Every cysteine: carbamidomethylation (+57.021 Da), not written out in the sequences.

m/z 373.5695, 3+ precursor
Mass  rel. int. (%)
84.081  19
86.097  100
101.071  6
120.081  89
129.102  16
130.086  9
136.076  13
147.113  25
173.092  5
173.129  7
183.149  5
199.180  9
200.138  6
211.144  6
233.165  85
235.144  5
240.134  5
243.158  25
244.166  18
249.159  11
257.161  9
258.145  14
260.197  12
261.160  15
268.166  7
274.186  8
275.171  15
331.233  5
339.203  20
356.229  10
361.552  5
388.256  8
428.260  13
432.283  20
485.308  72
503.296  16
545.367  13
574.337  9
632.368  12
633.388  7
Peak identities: imm. L/I 86.097, imm. F 120.081, y1 147.113, b3-NH3 339.203, y4 432.283, imm. K-NH3 84.081, b4 503.296, y1-H2O 129.102, y5 545.367, y2 260.197, b3 356.229, y1-NH3 130.086, b5 574.337, b2-NH3 211.144, imm. Q 101.071, y3 331.233, internal-TA 173.092
Best match: KVQFALTAIK
Conf.: 98%
Not ruled out: -
PTMs: none
Chemical formula: C53H91N13O13
Theoretical neutral mass: 1117.6859 Da
Mass error: +0.7 ppm
Matched intensity: 50%
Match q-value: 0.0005

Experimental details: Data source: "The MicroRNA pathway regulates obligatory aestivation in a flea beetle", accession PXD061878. The sample material stems from Psylliodes chrysocephalus. The sample: material: whole body, adult females (pool of 4). Proteolysis was carried out with trypsin. Instrument = Q Exactive; fragmentation = HCD.